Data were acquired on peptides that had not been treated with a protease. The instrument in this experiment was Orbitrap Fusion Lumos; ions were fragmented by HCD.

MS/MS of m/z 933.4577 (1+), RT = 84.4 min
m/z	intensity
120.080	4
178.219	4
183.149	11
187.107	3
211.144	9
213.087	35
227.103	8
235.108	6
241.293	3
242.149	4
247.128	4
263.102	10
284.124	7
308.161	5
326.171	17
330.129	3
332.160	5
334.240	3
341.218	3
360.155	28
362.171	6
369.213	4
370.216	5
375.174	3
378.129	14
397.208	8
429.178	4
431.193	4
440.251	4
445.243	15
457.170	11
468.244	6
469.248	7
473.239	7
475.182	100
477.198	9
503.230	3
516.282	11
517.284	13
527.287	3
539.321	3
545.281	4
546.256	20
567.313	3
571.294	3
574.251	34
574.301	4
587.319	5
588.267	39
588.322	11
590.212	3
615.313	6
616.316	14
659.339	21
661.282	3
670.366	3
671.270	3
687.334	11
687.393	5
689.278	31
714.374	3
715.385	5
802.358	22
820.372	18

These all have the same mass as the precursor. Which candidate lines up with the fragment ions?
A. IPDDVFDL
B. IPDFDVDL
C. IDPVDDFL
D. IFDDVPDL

Best fit: B
Matches (b and y ions) = 6 for A, 8 for B, 3 for C and 4 for D.

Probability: 99%
Fragment assignments: immonium F = 120.080; a2 = 183.149; b2 = 211.144; y2 = 247.128; b3 = 326.171; int DVD = 330.129; int PDF = 360.155; int FDV = 362.171; int DFD = 378.129; a4 = 445.243; b4 = 473.239; int PDFD = 475.182; int DFDV = 477.198; int PDFDV = 574.251; b5 = 588.267; a6 = 659.339; b6 = 687.334; int PDFDVD = 689.278; b7 = 802.358; y7 = 820.372